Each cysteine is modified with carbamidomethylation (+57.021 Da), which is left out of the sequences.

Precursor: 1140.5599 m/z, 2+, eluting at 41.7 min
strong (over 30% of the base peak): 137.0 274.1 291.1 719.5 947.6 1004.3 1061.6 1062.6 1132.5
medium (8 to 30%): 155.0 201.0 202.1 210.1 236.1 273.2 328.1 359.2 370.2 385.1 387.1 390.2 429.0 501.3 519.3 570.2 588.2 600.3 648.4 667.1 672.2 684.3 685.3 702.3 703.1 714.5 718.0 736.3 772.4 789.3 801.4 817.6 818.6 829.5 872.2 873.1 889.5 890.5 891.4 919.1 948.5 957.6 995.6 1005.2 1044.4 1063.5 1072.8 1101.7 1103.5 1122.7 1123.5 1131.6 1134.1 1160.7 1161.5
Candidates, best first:
#1 TGDLGGSNSTTEVGDAVAEEVK(+8)K(+8)	99%
Mods: a heavy SILAC label on K22 and a heavy SILAC label on K23
Molecular formula: C80[13C]12H154N22[15N]4O40
Calculated mass: 2279.1100 Da
Bonds covered: 14 of 22
Protein: 3-isopropylmalate dehydrogenase (LEU2, P04173)
Position in protein: 339-361
Taxon: Saccharomyces cerevisiae
Peaks accounted for: y1-H2O = 137.0, y1 = 155.0, y2-H2O = 273.2, b3 = 274.1, y2 = 291.1, a4 = 359.2, b4 = 387.1, y3 = 390.2, y4-H2O or b6 = 501.3, y4 = 519.3, b7-H2O = 570.2, b7 = 588.2, y5 = 648.4, b8-H2O = 684.3, b8 or y6-NH3 = 702.3, y6 = 719.5, b9-NH3 = 772.4, b9 = 789.3, y8 = 889.5, y18++ = 919.1, y19++ = 947.6, y20++ = 1004.3, y10 = 1061.6, y10 isotope = 1062.6, precursor-H2O++ = 1131.6, precursor-NH3++ = 1132.5, y11 = 1160.7, y11 isotope = 1161.5

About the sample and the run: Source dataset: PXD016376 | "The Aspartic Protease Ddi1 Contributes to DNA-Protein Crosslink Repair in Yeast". Organism of origin: Saccharomyces cerevisiae. Recorded for this sample: material: chromatin fraction. enzyme=trypsin. Tandem mass spectra were obtained on Orbitrap Fusion by means of HCD fragmentation. Fragment masses are of low resolution, good to about 0.5 m/z.